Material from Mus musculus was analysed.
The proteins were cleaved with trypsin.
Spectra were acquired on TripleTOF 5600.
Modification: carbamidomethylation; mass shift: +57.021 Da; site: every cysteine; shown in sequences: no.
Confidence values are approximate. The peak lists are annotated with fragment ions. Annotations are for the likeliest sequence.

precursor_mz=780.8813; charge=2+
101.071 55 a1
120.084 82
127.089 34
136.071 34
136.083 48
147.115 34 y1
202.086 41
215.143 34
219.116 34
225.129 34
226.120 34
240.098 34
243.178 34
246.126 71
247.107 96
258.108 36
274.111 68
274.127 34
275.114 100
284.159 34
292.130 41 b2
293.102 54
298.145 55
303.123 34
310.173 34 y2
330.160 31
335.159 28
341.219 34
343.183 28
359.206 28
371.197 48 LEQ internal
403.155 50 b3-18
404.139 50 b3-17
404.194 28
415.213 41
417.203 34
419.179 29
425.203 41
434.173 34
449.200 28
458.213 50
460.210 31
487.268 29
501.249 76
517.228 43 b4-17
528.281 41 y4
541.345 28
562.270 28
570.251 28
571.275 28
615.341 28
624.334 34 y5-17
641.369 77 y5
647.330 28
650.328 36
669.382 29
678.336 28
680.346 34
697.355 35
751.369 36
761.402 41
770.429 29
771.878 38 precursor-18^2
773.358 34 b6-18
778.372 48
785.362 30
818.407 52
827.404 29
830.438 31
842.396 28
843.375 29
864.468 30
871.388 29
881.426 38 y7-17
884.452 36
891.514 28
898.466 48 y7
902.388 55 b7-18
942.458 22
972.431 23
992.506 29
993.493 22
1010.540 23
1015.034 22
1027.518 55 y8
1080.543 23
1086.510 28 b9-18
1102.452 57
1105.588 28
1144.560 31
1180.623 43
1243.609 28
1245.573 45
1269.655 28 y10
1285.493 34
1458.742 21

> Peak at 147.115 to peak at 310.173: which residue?
The step is 163.058; tyrosine (Y) has residue mass 163.063 and matches it.

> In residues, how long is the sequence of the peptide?
Number of residues: 12.

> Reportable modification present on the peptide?
Nope.

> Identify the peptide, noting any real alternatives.
QYELEQELAFYK - 99%

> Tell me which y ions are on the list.
y1, y2, y4, y5, y7, y8 and y10.